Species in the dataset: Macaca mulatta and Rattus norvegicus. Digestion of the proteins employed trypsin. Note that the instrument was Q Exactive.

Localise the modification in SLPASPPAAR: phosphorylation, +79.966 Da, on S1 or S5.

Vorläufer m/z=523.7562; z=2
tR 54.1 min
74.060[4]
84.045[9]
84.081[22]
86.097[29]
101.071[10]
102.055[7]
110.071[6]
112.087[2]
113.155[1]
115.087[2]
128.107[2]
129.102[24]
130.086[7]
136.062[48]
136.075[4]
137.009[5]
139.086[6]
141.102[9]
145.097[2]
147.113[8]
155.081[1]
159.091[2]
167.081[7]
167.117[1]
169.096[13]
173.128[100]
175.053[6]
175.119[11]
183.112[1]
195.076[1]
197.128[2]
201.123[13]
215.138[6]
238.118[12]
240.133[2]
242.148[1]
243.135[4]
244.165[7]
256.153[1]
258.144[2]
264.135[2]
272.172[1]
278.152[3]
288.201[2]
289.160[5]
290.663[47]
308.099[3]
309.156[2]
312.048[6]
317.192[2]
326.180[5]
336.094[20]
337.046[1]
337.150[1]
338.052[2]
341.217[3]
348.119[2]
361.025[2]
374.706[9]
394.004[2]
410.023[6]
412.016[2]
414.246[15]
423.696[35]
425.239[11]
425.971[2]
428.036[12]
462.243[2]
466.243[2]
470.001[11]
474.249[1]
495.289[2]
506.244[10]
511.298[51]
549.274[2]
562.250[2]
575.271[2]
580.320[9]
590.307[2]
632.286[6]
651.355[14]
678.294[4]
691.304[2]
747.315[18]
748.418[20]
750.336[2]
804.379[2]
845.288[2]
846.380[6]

b2 at 201.123, y8²⁺ at 423.696 and y8 at 846.380 can be matched with the modification on S5, but not with it on S1. S5 is the site: SLPAS[+79.9663]PPAAR.

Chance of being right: 99%
Peak labels: 175.12 -> y1 | 317.19 -> y3 | 414.25 -> y4 | 511.30 -> y5 | 256.15 -> y5²⁺ | 678.29 -> y6 | 846.38 -> y8 | 423.70 -> y8²⁺ | 201.12 -> b2 | 580.32 -> y6-H3PO4 | 290.66 -> y6-H3PO4²⁺ | 651.36 -> y7-H3PO4 | 326.18 -> y7-H3PO4²⁺ | 748.42 -> y8-H3PO4 | 374.71 -> y8-H3PO4²⁺ | 183.11 -> b2-H2O | 173.13 -> a2 | 141.10 -> int(PA-CO) | 169.10 -> int(PA) | 240.13 -> int(PAA) | 336.09 -> int(PAS[+79.9663]) | 86.10 -> imm L/I | 112.09 -> imm R-NH3